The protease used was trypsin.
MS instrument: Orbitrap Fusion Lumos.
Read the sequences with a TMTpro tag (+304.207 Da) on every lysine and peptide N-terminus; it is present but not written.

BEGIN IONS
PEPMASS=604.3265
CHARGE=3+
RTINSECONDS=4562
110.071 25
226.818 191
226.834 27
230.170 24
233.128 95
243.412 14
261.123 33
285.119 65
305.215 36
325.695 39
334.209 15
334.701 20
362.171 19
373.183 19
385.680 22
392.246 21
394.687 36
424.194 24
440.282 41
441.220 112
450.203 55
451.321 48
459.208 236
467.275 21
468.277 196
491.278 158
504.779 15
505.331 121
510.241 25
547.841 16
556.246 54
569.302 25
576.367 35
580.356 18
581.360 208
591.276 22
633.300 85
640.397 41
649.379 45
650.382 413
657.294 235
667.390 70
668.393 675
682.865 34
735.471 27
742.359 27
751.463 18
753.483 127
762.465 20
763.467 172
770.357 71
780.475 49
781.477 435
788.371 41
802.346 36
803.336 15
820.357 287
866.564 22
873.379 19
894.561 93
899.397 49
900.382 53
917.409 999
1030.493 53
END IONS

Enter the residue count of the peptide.
Residues: 12.

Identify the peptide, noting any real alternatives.
* YLSLLPYTDRHQ[Deamidated] 0.99

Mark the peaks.
immonium H at 110.071, int. PY-CO at 233.128, int. PY at 261.123, y2 at 285.119, cleaved tag at 305.215, int. PYT at 362.171, int. TDR at 373.183, y3-NH3 at 424.194, a1 at 440.282, y3 at 441.220, y7-H2O(2+) at 450.203, y7(2+) at 459.208, b1 at 468.277, int. TDRH at 510.241, y4 at 556.246, b2 at 581.360, int. PYTDR at 633.300, a3 at 640.397, b3-H2O at 650.382, y5 at 657.294, b3 at 668.393, a4 at 753.483, b4-H2O at 763.467, int. PYTDRH at 770.357, b4 at 781.477, y6-H2O at 802.346, y6-NH3 at 803.336, y6 at 820.357, a5 at 866.564, b5 at 894.561, y7-H2O at 899.397, y7-NH3 at 900.382, y7 at 917.409, y8 at 1030.493

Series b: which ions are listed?
b1, b2, b3, b4 and b5.

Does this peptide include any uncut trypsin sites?
The enzyme failed to cut after R10, giving a count of 1.